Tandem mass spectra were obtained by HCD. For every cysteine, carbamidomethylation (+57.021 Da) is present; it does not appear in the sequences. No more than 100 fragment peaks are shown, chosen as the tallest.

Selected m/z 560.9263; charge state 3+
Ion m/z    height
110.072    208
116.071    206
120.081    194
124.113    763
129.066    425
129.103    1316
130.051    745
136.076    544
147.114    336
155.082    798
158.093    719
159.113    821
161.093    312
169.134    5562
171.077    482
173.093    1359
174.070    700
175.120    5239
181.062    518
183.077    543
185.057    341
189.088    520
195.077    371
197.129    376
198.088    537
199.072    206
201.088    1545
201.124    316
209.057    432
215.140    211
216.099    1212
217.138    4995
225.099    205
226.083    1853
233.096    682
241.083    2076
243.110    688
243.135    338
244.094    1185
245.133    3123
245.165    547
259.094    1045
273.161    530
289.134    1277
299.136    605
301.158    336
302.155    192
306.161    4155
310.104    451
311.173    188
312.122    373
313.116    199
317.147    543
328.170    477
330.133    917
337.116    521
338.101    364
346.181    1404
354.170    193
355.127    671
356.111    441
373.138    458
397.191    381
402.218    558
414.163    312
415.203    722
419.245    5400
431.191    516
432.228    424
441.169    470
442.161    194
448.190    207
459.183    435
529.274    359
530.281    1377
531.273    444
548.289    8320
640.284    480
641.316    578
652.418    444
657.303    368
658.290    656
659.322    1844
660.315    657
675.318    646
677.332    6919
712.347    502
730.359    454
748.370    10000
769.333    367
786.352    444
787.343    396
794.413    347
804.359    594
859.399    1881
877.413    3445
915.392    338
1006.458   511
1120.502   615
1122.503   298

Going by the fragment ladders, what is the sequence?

Precursor at m/z 560.9263 and 3+, hence neutral mass 1679.757 Da.

We read the y series from the C-terminus, starting from water plus a proton (19.018):
y1 175.120: +156.102 = R
y2 306.161: +131.041 = M
y3 419.245: +113.084 = L/I
y4 548.289: +129.044 = E
y5 677.332: +129.043 = E
y6 748.370: +71.038 = A
y7 877.413: +129.043 = E
y8 1006.458: +129.045 = E
y9 1120.502: +114.044 = N
Last y ion to MH+: 560.26 = an unread stretch

b series read N-terminus first; origin at a proton (1.007):
b2 245.133: +244.126 = possibly F + P, or L/I + M
b3 346.181: +101.048 = T
b? 675.318: +329.137 = an unread stretch
b? 804.359: +129.041 = E

Between the cleavages of b 346.181 and y 1120.502, by the precursor mass: 215.09 = possibly N + T, or Q + S

Combined: <244.126>T<215.09>NEEAEELMR. These steps give only the mass of each gap. Read L as L or I.

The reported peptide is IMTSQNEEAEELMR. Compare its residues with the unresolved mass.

244.126 Da is IM, whose residues add up to 244.125.
215.09 Da is SQ, whose residues add up to 215.091.
The whole peptide comes to 1679.749 Da, against 1679.757 measured.

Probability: 0.99
Matched peaks: 175.120 is y1, 306.161 is y2, 419.245 is y3, 548.289 is y4, 677.332 is y5, 748.370 is y6, 877.413 is y7, 1006.458 is y8, 1120.502 is y9, 245.133 is b2, 346.181 is b3, 675.318 is b6, 804.359 is b7, 158.093 is y1-17, 289.134 is y2-17, 402.218 is y3-17, 530.281 is y4-18, 659.322 is y5-18, 730.359 is y6-18, 859.399 is y7-18, 328.170 is b3-18, 415.203 is b4-18, 657.303 is b6-18, 658.290 is b6-17, 786.352 is b7-18, 915.392 is b8-18, 217.138 is a2, 161.093 is int(TS-28), 171.077 is int(TS-18), 173.093 is int(EA-28), 183.077 is int(EA-18), 189.088 is int(TS), 198.088 is int(SQ-18), 201.088 is int(EA), 215.140 is int(EL-28), 216.099 is int(SQ), 226.083 is int(NE-18), 233.096 is int(MT), 241.083 is int(EE-18), 243.110 is int(QN), 243.135 is int(EL), 244.094 is int(NE), 259.094 is int(EE), 299.136 is int(TSQ-18), 312.122 is int(EEA-18), 317.147 is int(TSQ), 330.133 is int(EEA), 355.127 is int(NEE-18), 373.138 is int(NEE), 431.191 is int(TSQN), 448.190 is int(MTSQ), 459.183 is int(SQNE)